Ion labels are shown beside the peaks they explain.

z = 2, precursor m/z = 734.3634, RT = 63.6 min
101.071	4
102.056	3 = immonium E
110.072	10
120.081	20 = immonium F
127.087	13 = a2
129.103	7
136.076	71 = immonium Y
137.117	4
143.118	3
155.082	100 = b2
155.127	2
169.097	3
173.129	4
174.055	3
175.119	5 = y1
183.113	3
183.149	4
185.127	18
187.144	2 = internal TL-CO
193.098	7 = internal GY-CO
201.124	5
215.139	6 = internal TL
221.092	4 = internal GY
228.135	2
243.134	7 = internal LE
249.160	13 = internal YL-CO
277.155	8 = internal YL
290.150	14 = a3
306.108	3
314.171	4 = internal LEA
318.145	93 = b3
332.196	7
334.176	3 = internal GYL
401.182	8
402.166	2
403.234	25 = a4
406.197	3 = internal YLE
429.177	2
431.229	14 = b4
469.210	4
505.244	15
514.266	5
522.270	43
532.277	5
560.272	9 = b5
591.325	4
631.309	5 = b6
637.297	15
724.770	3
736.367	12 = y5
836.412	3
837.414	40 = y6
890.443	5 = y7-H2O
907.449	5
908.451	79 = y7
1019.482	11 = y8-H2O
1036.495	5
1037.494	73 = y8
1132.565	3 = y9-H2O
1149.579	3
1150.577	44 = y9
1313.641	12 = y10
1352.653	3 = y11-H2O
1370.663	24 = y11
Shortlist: {"PGYLEATLN(+0.98)WFR": 0.90}
Modifications: deamidation on N9; Formula: C70H98N16O19; Precursor mass error: -4.9 ppm; Share of listed intensity explained: 78%; Cleavages seen: 8 of 11; Protein's organism: Homo sapiens; Neutral mass: 1466.712 Da; Residues whose order the peaks leave open: L8-F11

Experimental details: Derived from Homo sapiens. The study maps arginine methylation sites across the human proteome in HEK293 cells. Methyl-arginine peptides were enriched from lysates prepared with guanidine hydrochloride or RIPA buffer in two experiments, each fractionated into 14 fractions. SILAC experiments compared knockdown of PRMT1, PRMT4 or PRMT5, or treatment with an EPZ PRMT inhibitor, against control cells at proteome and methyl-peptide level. Sample details: strain: HEK293; material: cells; method: SILAC labelling; fraction: 02. Protease used: trypsin. The data were collected using HCD fragmentation.